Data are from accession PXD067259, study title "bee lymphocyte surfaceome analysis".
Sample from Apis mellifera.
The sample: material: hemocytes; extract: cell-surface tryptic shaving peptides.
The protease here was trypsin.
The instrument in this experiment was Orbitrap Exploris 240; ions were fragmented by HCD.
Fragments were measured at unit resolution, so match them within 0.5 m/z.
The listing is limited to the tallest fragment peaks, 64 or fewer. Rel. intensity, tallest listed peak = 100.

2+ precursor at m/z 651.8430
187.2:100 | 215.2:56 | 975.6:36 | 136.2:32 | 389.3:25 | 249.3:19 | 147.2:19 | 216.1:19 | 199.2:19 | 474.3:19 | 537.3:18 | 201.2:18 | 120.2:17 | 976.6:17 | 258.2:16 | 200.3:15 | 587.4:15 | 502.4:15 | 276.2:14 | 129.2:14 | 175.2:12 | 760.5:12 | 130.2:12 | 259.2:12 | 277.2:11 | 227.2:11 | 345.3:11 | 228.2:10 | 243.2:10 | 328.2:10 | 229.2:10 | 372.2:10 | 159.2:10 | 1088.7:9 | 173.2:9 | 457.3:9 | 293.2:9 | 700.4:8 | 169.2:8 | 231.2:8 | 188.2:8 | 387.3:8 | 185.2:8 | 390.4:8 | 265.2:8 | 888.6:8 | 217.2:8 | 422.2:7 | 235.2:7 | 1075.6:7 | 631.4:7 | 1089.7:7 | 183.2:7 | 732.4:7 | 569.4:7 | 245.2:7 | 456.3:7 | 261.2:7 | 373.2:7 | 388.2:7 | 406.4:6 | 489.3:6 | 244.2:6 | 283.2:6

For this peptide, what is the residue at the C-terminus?
The residue is lysine (K).

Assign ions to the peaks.
147.2 y1 +K, 276.2 y2 +E, 389.3 y3 +L, 502.4 y4 +I, 631.4 y5 +E, 760.5 y6 +E, 888.6 y7 +Q, 975.6 y8 +S, 1088.7 y9 +I, 215.2 b2 +DV, 328.2 b3 +I, 129.2 y1-H2O, 258.2 y2-H2O, 187.2 a2, 387.3 a4, 390.4 y3 13C, 976.6 y8 13C, 1089.7 y9 13C

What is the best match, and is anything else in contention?
DVISQEEILEK [confident]